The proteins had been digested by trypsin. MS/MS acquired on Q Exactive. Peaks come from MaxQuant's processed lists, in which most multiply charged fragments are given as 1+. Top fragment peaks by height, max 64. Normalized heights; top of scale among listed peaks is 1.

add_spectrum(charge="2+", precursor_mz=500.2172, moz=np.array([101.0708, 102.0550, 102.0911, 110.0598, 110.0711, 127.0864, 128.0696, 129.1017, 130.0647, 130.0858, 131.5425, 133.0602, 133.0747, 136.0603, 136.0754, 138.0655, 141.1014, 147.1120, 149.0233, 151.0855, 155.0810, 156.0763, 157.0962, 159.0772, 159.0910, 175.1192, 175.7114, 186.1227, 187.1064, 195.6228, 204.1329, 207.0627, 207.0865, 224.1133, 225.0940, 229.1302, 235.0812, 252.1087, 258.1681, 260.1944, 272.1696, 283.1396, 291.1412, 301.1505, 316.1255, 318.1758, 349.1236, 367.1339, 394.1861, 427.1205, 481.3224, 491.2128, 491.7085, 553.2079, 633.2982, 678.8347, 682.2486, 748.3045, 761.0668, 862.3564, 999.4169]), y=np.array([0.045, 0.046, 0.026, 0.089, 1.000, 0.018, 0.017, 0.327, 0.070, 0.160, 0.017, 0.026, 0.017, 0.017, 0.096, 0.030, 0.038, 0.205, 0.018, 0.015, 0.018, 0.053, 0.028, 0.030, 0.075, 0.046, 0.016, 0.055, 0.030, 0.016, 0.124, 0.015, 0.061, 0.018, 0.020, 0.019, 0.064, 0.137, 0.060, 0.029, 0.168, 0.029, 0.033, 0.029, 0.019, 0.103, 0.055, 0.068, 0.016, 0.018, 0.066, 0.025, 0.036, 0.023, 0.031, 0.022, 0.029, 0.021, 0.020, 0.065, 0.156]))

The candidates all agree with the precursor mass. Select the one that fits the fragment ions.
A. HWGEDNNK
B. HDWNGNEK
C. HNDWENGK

Pick C, HNDWENGK. b and y ions matched: 2 for A, 4 for B and 10 for C.

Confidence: 0.99
Fragment annotation: y1 (147.1120), y2 (204.1329), y3 (318.1758), y4 2+ (224.1133), y5 (633.2982), y7 (862.3564), b2 (252.1087), b3 (367.1339), b4 (553.2079), b5 (682.2486), y1-H2O (129.1017), y1-NH3 (130.0858), y2-H2O (186.1227), y2-NH3 (187.1064), y3-NH3 (301.1505), b2-NH3 (235.0812), b3-H2O (349.1236), precursor-H2O 2+ (491.2128), precursor-NH3 2+ (491.7085), precursor (999.4169), int. WE (316.1255), immonium E (102.0550), immonium H (110.0711), immonium W (159.0910)